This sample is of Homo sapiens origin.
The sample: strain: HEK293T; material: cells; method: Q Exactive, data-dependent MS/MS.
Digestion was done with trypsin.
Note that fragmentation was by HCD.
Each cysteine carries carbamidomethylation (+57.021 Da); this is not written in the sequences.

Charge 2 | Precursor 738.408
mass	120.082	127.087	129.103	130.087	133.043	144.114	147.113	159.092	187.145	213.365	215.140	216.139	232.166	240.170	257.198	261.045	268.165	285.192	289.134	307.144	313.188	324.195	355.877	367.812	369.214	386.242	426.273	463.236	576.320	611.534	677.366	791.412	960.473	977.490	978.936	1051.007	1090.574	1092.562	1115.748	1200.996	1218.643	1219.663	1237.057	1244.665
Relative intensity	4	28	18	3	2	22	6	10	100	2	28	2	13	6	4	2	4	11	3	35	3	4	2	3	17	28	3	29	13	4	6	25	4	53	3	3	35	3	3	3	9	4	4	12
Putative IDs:
  [Carbamyl]-TIKLWNTLGVCK (75%)
  TIK[Carbamyl]LWNTLGVCK (25%)
Positional isomers that this scan does not fully resolve.
Taxon: Homo sapiens
Fragment annotation for the first candidate: 187.145 is int. TL-28, 977.490 is y8, 307.144 is y2, 1090.574 is y9, 463.236 is y4, 215.140 is int. TL, 386.242 is b3, 791.412 is y7, 129.103 is y1-18, 369.214 is b3-17, 576.320 is y5, 159.092 is immonium W, 677.366 is y6, 147.113 is y1, 960.473 is y8-17, 289.134 is y2-18, 130.087 is y1-17, 133.043 is immonium C(cam)